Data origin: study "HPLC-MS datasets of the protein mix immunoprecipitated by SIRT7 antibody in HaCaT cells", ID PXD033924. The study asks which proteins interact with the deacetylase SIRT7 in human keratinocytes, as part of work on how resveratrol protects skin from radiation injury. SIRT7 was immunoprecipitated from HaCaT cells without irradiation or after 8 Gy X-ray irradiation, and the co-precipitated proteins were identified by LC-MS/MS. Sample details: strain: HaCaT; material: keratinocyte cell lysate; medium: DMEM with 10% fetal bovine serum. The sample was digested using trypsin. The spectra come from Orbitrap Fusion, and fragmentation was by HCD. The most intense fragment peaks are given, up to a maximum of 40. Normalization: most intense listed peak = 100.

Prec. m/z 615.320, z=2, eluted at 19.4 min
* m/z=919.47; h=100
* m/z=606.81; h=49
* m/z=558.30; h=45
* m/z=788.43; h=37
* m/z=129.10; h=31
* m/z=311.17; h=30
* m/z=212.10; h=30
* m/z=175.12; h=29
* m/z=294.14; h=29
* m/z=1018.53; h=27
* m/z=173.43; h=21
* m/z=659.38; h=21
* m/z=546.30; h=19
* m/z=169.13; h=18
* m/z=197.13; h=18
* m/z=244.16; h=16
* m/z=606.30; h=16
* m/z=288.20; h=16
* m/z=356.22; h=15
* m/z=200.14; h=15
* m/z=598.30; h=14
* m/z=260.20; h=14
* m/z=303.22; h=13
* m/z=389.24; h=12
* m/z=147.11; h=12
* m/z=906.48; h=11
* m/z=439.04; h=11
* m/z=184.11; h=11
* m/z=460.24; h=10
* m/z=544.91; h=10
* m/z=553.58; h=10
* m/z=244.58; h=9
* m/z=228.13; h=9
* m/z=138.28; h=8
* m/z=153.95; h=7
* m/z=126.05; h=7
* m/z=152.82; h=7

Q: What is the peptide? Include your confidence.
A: NPVMELNEKR (confidence 0.99)

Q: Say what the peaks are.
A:
internal PV-CO: 169.13
y1: 175.12
a2: 184.11
internal PV: 197.13
b2: 212.10
b3-NH3: 294.14
y2: 303.22
b3: 311.17
y7²⁺: 460.24
y4: 546.30
y9²⁺: 558.30
parent-H2O²⁺: 606.30
parent-NH3²⁺: 606.81
y5: 659.38
y6: 788.43
y7: 919.47
y8: 1018.53

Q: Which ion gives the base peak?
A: m/z: 919.47 | Ion: y7 | Description: the last 7 residues (MELNEKR), charge 1+